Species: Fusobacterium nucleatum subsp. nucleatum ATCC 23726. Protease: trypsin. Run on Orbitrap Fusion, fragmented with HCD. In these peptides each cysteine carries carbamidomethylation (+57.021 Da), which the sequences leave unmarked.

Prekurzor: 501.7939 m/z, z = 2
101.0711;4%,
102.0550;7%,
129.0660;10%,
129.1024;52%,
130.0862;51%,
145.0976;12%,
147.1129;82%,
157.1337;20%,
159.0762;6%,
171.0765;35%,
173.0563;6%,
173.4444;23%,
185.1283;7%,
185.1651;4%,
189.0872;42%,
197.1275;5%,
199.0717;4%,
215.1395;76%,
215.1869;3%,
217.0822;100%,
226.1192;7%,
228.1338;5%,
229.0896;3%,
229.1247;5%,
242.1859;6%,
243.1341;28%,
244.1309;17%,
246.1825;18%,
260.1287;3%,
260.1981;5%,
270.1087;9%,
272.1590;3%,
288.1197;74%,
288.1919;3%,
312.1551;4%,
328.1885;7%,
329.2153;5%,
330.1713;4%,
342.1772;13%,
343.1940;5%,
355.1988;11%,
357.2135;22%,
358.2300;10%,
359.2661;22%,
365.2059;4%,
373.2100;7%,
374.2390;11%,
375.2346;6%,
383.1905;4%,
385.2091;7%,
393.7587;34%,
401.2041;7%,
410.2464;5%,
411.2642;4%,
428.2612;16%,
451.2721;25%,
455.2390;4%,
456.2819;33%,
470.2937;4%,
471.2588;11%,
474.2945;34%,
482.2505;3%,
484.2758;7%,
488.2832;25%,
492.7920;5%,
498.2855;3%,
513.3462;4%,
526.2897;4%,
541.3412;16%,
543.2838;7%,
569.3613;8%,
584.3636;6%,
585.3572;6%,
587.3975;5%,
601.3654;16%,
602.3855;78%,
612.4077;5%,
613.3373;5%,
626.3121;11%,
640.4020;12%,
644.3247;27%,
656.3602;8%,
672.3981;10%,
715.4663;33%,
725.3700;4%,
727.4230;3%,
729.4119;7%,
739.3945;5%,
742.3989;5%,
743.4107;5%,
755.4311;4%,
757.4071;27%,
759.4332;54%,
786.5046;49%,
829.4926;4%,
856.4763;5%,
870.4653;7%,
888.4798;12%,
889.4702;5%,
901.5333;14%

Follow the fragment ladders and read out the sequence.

Converting the precursor at m/z 501.7939 (2+) to neutral mass gives 1001.573 Da.

y fragments, read from the C-terminus, starting with one water and one proton (19.018):
y1 147.1129: +128.0951 = K
y2 246.1825: +99.0696 = V
y3 359.2661: +113.0836 = L/I
y4 474.2945: +115.0284 = D
y5 602.3855: +128.0910 = K
y6 715.4663: +113.0808 = L/I
y7 786.5046: +71.0383 = A
y8 901.5333: +115.0287 = D
Step from the last y ion to MH+: 101.05 = T

Series: b; read from: N-terminus; start: a proton (1.007):
b2 217.0822: +216.0749 = a gap that fits D + T, or E + S (order open)
b3 288.1197: +71.0375 = A
b4 401.2041: +113.0844 = L/I
b6 644.3247: +243.1206 = a gap that fits D + K, or G + W, or R + S (order open)
b7 757.4071: +113.0824 = L/I
b8 856.4763: +99.0692 = V
What remains between the final b ion and the whole peptide (MH+, less water)? 128.09 = K

Result: TDAIKDLVK, 1001.576 Da (calculated). Note that the steps do not separate L from I.

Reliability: confident
Fragment annotation:
  147.11 y1 +K
  246.18 y2 +V
  359.27 y3 +L
  474.29 y4 +D
  602.39 y5 +K
  715.47 y6 +I
  786.50 y7 +A
  393.76 y7^2
  901.53 y8 +D
  451.27 y8^2
  217.08 b2 +TD
  288.12 b3 +A
  401.20 b4 +I
  644.32 b6 +KD
  757.41 b7 +L
  856.48 b8 +V
  129.10 y1-18
  130.09 y1-17
  456.28 y4-18
  585.36 y5-17
  199.07 b2-18
  270.11 b3-18
  383.19 b4-18
  626.31 b6-18
  739.39 b7-18
  189.09 a2
  260.13 a3
  373.21 a4
  729.41 a7
  492.79 precursor-18^2
  157.13 int(AI-28)
  185.13 int(AI)
  242.19 int(IK)
  244.13 int(KD)
  328.19 int(DLV)
  357.21 int(IKD)